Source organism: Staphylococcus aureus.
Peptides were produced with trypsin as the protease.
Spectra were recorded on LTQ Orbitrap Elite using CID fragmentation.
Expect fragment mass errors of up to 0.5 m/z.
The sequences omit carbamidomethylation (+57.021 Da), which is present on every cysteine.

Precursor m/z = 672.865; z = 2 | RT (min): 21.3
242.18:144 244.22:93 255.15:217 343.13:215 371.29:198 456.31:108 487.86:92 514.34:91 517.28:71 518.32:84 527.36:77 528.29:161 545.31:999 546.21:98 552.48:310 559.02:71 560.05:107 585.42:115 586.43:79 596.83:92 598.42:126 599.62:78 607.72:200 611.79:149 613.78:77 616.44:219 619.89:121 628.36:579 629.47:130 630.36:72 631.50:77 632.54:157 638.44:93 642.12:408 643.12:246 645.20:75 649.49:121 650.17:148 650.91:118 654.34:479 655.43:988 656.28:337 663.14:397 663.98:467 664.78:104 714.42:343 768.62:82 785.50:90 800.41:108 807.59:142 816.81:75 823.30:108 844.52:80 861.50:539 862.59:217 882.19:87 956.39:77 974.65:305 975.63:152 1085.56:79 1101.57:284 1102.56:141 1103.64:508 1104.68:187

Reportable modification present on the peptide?
No.

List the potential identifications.
IQEIFEARNPK
Match probability: 99%

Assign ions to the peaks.
| m/z | ion |
|---|---|
| 244.22 | y2 |
| 514.34 | y4 |
| 585.42 | y5 |
| 714.42 | y6 |
| 861.50 | y7 |
| 974.65 | y8 |
| 487.86 | y8^2 |
| 1103.64 | y9 |
| 552.48 | y9^2 |
| 616.44 | y10^2 |
| 242.18 | b2 |
| 371.29 | b3 |
| 631.50 | b5 |
| 1101.57 | b9 |
| 844.52 | y7-17 |
| 1085.56 | y9-18 |
| 456.31 | a4 |
| 663.98 | parent-18^2 |
| 862.59 | y7 13C |
| 975.63 | y8 13C |
| 1102.56 | b9 13C |
| 1104.68 | y9 13C |

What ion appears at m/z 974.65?
At m/z 974.65 the ion is y8, which denotes the last 8 residues (IFEARNPK), charge 1+.

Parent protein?
DNA-directed RNA polymerase subunit beta' (rpoC, P0C1T4), residues 960 to 970; number of other genes with the same peptide: 3.

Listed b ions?
b2, b3, b5 and b9.